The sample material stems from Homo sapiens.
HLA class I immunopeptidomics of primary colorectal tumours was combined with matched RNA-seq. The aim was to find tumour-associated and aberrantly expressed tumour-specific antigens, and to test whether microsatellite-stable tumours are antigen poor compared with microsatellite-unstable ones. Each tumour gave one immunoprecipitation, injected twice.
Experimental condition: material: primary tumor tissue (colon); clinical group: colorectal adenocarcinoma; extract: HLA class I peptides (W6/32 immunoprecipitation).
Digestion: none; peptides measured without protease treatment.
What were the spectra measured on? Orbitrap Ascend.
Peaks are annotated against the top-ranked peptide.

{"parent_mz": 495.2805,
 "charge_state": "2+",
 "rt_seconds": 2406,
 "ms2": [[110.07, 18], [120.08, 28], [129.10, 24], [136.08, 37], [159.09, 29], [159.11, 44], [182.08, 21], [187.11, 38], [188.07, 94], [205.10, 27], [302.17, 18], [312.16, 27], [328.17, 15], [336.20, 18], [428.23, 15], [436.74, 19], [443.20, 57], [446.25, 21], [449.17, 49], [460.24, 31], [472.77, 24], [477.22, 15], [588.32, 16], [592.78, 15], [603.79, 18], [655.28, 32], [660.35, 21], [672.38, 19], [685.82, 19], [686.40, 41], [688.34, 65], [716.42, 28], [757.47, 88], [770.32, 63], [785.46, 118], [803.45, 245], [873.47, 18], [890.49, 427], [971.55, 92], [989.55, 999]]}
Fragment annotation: 205.10: y1 | 588.32: y4 | 716.42: y5 | 803.45: y6 | 890.49: y7 | 187.11: b2 | 672.38: b6 | 785.46: b7 | 436.74: y7-18^2 | 159.11: a2 | 757.47: a7 | 989.55: p | 159.09: imm. W
Match: VSSKRNLW
ID confidence: 99%
Chemical formula: C44H72N14O12; Theoretical neutral mass: 988.5454 Da; Matched intensity: 70%; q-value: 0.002; Protein match: Caldesmon (CALD1, Q05682); Position in protein: 772-779; Species: Homo sapiens; Precursor neutral mass: 988.546 Da